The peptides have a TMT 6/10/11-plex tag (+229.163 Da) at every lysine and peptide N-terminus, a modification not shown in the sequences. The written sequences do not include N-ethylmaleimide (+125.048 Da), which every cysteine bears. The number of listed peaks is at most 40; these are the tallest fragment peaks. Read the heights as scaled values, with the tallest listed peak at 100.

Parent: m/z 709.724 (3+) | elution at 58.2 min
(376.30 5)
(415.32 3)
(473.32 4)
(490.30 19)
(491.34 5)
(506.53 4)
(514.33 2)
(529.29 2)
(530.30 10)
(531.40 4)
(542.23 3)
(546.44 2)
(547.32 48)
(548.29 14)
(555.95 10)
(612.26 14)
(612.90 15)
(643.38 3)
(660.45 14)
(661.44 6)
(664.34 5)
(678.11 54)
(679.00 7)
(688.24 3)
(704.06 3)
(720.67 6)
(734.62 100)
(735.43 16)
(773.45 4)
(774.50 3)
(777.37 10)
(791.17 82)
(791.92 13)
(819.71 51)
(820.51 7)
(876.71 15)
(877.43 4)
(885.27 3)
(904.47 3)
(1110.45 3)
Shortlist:
1. QHSN[Ammonia-loss]SNMVIMLIGNK - less likely, 35%
2. Q[Ammonia-loss]HSNSNMVIMLIGNK - less likely, 20%
3. QHSNSN[Ammonia-loss]MVIMLIGNK - less likely, 15%
Measured neutral mass: 2126.150 Da
Fragment assignments, taking the likeliest candidate:
(376.30 5) "y1"
(415.32 3) "?"
(473.32 4) "y2-NH3"
(490.30 19) "y2"
(491.34 5) "y2 iso1"
(506.53 4) "?"
(514.33 2) "?"
(529.29 2) "y3-H2O"
(530.30 10) "y3-NH3"
(531.40 4) "y3-NH3 iso1"
(542.23 3) "?"
(546.44 2) "?"
(547.32 48) "y3"
(548.29 14) "y3 iso1"
(555.95 10) "b8++"
(612.26 14) "b9++"
(612.90 15) "?"
(643.38 3) "y4-NH3"
(660.45 14) "y4"
(661.44 6) "y4 iso1"
(664.34 5) "?"
(678.11 54) "b10++"
(679.00 7) "?"
(688.24 3) "?"
(704.06 3) "?"
(720.67 6) "?"
(734.62 100) "b11++"
(735.43 16) "?"
(773.45 4) "?"
(774.50 3) "?"
(777.37 10) "?"
(791.17 82) "b12++"
(791.92 13) "?"
(819.71 51) "b13++"
(820.51 7) "?"
(876.71 15) "b14++ or y14-H2O++"
(877.43 4) "?"
(885.27 3) "?"
(904.47 3) "y6"
(1110.45 3) "b8"

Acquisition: Biological source: Mus musculus. Protease: trypsin. Spectra were acquired by CID fragmentation; the instrument was LTQ Orbitrap Velos. Expect fragment mass errors of up to 0.5 m/z.